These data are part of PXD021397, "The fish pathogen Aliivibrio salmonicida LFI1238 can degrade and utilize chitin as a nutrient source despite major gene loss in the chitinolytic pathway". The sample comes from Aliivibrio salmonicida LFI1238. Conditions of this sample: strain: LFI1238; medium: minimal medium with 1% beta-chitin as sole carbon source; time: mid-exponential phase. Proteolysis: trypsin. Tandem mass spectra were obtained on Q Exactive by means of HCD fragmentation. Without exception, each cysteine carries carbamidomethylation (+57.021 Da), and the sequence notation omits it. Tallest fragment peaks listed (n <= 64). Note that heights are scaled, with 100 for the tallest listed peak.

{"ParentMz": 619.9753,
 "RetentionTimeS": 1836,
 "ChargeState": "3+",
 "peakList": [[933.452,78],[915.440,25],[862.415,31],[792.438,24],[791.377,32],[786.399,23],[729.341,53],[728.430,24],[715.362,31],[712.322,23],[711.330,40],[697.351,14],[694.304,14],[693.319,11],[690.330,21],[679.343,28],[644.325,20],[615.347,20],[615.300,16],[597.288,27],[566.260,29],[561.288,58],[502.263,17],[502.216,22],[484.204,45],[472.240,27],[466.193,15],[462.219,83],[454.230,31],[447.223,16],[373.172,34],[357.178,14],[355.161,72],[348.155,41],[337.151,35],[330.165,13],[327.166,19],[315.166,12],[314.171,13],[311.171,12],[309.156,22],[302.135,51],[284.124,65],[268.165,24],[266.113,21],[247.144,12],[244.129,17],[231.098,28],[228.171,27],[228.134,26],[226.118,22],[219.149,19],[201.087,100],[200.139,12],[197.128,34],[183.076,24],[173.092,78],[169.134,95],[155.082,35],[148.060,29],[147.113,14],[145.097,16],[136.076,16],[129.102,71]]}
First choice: EATAELNPVAATEVKDAE - 99%
PTMs: none; Elemental formula: C78H128N20O32; Intensity explained: 69%; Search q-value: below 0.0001; Protein match: Polyribonucleotide nucleotidyltransferase (pnp, B6ENE6); Precursor neutral mass: 1856.904 Da; Order taken from the database: E1-A2, P8-V9, K15-A17
Ion assignments: y1 (148.060) | y4 (462.219) | y5 (561.288) | y6 (690.330) | y7 (791.377) | y8 (862.415) | y9 (933.452) | b2 (201.087) | b3 (302.135) | b4 (373.172) | b5 (502.216) | b6 (615.300) | b7 (729.341) | y9-H2O (915.440) | b2-H2O (183.076) | b3-H2O (284.124) | b4-H2O (355.161) | b5-H2O (484.204) | b6-H2O (597.288) | b7-H2O (711.330) | b7-NH3 (712.322) | a2 (173.092) | int PV-CO (169.134) | int PV (197.128) | int LN-CO (200.139) | int LN (228.134) | int VK (228.171) | int TE (231.098) | int KD (244.129) | int PVA (268.165) | int NPV (311.171) | int AEL (314.171) | int KDA (315.166) | int TEV (330.165) | int ELN (357.178) | int ELNP (454.230) | int EVKD (472.240)